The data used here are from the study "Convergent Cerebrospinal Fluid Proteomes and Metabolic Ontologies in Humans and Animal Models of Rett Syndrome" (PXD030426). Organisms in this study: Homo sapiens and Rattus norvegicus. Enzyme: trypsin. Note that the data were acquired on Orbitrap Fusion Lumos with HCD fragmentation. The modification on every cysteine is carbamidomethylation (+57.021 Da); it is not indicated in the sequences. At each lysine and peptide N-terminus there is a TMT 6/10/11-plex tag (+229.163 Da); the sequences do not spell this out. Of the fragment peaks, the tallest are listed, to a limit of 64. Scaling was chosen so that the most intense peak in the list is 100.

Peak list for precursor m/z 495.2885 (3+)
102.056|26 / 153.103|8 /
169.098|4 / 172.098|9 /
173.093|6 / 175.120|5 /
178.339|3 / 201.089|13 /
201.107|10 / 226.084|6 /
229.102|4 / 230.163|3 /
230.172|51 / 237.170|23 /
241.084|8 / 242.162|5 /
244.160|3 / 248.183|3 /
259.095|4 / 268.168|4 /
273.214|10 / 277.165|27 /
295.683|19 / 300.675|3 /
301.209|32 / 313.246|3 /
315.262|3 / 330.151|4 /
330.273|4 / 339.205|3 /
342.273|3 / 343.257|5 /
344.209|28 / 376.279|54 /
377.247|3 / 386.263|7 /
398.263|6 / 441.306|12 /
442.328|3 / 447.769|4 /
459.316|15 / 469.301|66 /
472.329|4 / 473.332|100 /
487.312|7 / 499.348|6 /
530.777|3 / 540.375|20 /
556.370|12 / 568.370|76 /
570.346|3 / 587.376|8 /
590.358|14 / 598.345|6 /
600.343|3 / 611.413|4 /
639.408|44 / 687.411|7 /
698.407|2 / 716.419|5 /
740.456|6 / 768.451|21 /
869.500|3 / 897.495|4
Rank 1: APAVAEENPK
Assignment confidence: 0.99
Runners-up: nothing close
Error: -0.8 ppm
Share of listed intensity explained: 71%
Cleavages seen: 9 of 9
Protein: Insulin-like growth factor-binding protein 6 (IGFBP6, P24592)
Location: 109-118
Species: Homo sapiens
Residues whose order the peaks leave open: none
Assignments: imm(E) = 102.06, PA internal = 169.10, AE-CO internal = 173.09, AE internal = 201.09, tag ion = 230.17, y2++ = 237.17, EE-H2O internal = 241.08, EE internal = 259.10, PAV internal = 268.17, a1 = 273.21, b1 = 301.21, PAVA internal = 339.21, y1 = 376.28, b2 = 398.26, a3 = 441.31, b3 = 469.30, y2 = 473.33, a4 = 540.38, b4 = 568.37, y3-NH3 = 570.35, y3 = 587.38, a5 = 611.41, b5 = 639.41, y4-H2O = 698.41, y4 = 716.42, a6 = 740.46, b6 = 768.45, a7 = 869.50, b7 = 897.50